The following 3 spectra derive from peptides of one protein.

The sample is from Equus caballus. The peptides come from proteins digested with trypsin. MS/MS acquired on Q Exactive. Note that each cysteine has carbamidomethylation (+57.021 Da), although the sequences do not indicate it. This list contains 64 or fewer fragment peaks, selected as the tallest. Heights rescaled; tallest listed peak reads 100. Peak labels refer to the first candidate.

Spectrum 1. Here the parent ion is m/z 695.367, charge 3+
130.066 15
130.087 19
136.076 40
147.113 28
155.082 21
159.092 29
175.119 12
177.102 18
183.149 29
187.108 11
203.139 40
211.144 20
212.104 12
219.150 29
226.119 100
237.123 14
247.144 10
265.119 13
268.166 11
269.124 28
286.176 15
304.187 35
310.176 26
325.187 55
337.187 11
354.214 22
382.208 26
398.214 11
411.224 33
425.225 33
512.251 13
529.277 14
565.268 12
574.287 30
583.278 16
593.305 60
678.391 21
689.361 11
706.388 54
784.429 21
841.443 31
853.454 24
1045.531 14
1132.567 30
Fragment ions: 147.113 = y1 +K | 310.176 = y2 +Y | 411.224 = y3 +T | 574.287 = y4 +Y | 784.429 = y6 +PL | 841.443 = y7 +G | 1045.531 = y9 +GF | 1132.567 = y10 +S | 226.119 = b2 +PQ | 325.187 = b3 +V | 593.305 = b6 +PNG | 706.388 = b7 +I | 853.454 = b8 +F | 130.087 = y1-NH3 | 678.391 = a7 | 689.361 = precursor-H2O+++ | 155.082 = internal GP | 183.149 = internal PL-CO | 187.108 = internal VS | 211.144 = internal PL | 212.104 = internal PN | 219.150 = internal FV-CO | 237.123 = internal YT-CO | 247.144 = internal FV | 265.119 = internal YT | 268.166 = internal GPL | 269.124 = internal PNG | 382.208 = internal PNGI | 529.277 = internal PNGIF | 136.076 = immonium Y
Peptide: PQVPNGIFVSGFGPLYTYK 99%

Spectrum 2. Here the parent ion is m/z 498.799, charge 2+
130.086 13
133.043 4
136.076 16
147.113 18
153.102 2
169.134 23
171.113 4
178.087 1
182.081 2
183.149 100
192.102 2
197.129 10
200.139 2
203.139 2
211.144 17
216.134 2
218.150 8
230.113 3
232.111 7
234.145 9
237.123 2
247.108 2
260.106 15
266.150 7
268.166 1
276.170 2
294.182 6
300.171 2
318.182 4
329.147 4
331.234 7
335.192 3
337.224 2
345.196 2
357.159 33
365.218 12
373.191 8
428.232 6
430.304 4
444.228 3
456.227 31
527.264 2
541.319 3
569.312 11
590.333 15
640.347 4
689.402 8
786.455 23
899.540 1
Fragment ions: 147.113 = y1 +K | 218.150 = y2 +A | 331.234 = y3 +I | 430.304 = y4 +V | 590.333 = y5 +C | 689.402 = y6 +V | 786.455 = y7 +P | 899.540 = y8 +L | 211.144 = b2 +PL | 130.086 = y1-NH3 | 200.139 = y2-H2O | 183.149 = a2 | 169.134 = internal PV-CO | 197.129 = internal PV | 232.111 = internal VC-CO | 260.106 = internal VC | 357.159 = internal PVC | 373.191 = internal CVI | 444.228 = internal CVIA | 456.227 = internal PVCV | 569.312 = internal PVCVI | 640.347 = internal PVCVIA | 133.043 = immonium C(cam)
Peptide: PLPVCVIAK 99%

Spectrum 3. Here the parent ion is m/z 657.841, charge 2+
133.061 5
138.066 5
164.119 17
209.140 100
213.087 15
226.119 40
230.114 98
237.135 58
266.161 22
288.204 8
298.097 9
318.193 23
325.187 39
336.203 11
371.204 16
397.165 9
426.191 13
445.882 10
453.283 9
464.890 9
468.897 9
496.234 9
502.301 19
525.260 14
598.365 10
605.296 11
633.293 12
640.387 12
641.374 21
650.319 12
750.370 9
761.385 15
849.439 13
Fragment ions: 133.061 = y1 +N | 230.114 = y2 +P | 237.135 = b2 +HV | 336.203 = b3 +V | 496.234 = b4 +C | 633.293 = b5 +H | 761.385 = b6 +K | 213.087 = y2-NH3 | 318.193 = b3-H2O | 209.140 = a2 | 605.296 = a5 | 226.119 = internal PQ | 266.161 = internal HK | 298.097 = internal CH | 325.187 = internal PQV | 397.165 = internal VCH | 426.191 = internal CHK | 453.283 = internal KPQV | 525.260 = internal VCHK
Peptide: HVVCHKPQVPN 99%

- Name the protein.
  Complement component 4 binding protein alpha (C4BPA, A0A3Q2HVB6).

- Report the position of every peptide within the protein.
  PLPVCVIAK (283-291), HVVCHKPQVPN (354-364), PQVPNGIFVSGFGPLYTYK (360-378).

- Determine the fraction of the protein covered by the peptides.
  34 of 714 residues (5%).